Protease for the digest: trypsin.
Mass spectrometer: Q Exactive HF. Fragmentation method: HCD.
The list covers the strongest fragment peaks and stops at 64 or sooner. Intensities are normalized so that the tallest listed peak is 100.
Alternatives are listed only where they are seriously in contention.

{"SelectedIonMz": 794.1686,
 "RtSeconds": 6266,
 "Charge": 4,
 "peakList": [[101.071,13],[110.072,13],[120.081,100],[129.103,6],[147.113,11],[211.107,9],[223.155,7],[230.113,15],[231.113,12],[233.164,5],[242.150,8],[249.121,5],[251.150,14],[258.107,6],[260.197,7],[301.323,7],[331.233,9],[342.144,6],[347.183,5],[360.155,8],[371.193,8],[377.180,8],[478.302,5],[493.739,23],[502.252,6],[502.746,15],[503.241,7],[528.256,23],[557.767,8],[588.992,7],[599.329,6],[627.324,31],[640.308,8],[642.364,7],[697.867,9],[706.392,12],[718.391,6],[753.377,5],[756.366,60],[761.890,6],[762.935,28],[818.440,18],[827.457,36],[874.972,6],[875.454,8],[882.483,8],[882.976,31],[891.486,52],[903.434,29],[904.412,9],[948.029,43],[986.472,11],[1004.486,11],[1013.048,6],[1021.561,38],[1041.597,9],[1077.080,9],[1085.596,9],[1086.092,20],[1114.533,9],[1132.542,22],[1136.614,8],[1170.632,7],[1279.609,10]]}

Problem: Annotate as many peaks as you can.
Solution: 147.113 -> y1 +K; 260.197 -> y2 +L; 331.233 -> y3 +A; 478.302 -> y4 +F; 1041.597 -> y9; 1170.632 -> y10 +E; 642.364 -> y11^2+ +L; 706.392 -> y12^2+ +Q; 762.935 -> y13^2+ +L; 827.457 -> y14^2+ +E; 891.486 -> y15^2+ +Q; 948.029 -> y16^2+ +L; 1021.561 -> y17^2+ +F; 1085.596 -> y18^2+ +Q; 251.150 -> b2 +HL; 528.256 -> b4 +NY; 627.324 -> b5 +V; 756.366 -> b6 +E; 903.434 -> b7 +F; 1004.486 -> b8 +T; 502.746 -> b8^2+; 1132.542 -> b9 +Q; 1279.609 -> b10 +F; 640.308 -> b10^2+; 129.103 -> y1-18; 882.483 -> y15-18^2+; 882.976 -> y15-17^2+; 1013.048 -> y17-17^2+; 1077.080 -> y18-17^2+; 347.183 -> b3-18; 986.472 -> b8-18; 493.739 -> b8-18^2+; 1114.533 -> b9-18; 557.767 -> b9-18^2+; 223.155 -> a2; 599.329 -> a5; 230.113 -> int TQ; 231.113 -> int FT-18; 242.150 -> int LQ; 249.121 -> int FT; 258.107 -> int QE; 371.193 -> int LQE; 377.180 -> int NYV; 101.071 -> imm. Q; 110.072 -> imm. H; 120.081 -> imm. F; 1086.092 -> y18^2+ M+1

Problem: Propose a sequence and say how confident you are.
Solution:
#1 HLNYVEFTQFLQELQLEHARQAFALK (confident)

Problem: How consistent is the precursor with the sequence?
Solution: Taking 794.1687 as the calculated m/z, the error equals -0.2 ppm.